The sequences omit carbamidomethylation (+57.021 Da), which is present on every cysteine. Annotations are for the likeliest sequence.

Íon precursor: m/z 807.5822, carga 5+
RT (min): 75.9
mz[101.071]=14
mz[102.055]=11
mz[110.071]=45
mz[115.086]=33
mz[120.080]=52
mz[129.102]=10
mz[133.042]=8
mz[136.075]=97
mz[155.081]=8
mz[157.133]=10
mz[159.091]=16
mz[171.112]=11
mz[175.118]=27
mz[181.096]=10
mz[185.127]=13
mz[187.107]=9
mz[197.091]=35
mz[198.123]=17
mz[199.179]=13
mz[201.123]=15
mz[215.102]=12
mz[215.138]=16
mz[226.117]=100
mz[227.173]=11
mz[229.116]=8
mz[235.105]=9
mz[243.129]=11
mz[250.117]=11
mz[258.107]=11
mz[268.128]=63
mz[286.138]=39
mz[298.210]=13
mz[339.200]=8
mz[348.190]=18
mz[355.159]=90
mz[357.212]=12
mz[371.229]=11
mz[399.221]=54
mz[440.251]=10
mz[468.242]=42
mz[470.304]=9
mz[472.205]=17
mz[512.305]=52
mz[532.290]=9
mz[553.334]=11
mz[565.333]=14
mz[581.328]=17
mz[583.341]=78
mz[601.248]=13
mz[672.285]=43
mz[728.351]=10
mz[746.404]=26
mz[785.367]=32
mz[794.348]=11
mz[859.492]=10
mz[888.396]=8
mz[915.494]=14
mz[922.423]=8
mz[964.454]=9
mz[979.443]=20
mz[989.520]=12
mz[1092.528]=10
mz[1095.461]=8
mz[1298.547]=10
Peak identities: y1 at 175.12, y3 at 472.21, y4 at 601.25, y5 at 672.29, y6 at 785.37, y7 at 922.42, y8 at 979.44, y9 at 1092.53, y13²⁺ at 794.35, y17²⁺ at 1095.46, b2 at 215.10, b3 at 286.14, b4 at 399.22, b5 at 512.31, b6 at 583.34, b7 at 746.40, b8 at 859.49, b2-H2O at 197.09, b3-H2O at 268.13, b6-H2O at 565.33, a2 at 187.11, a4 at 371.23, int. AI-CO at 157.13, int. LG at 171.11, int. AI at 185.13, int. PQ-CO at 198.12, int. IL-CO at 199.18, int. DI-CO at 201.12, int. PQ at 226.12, int. IL at 227.17, int. DI at 229.12, int. AY at 235.11, int. QE at 258.11, int. AIL at 298.21, int. LPQ at 339.20, int. LAY at 348.19, int. PQE at 355.16, int. LPQE at 468.24, int. PQELL at 581.33, Q immonium at 101.07, E immonium at 102.06, H immonium at 110.07, F immonium at 120.08, C(cam) immonium at 133.04, Y immonium at 136.08
Suggested sequence: [Acetyl]-ATAILAYLPQELLGTSCYEYFHQDDIGHLAECHR - 0.90
Modifications: acetylation on the N-terminus
Backbone bonds with an ion: 17 of 33
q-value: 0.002
Protein match: Basic helix-loop-helix ARNT-like protein 1 (BMAL1, O00327)
Location: 357-390
Protein's organism: Homo sapiens
Measured neutral mass: 4032.875 Da

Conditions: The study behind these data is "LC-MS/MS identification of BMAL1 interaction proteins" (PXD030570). Biological source: Homo sapiens. For digestion, trypsin was used. Fragmentation was carried out by HCD, with Q Exactive as the instrument.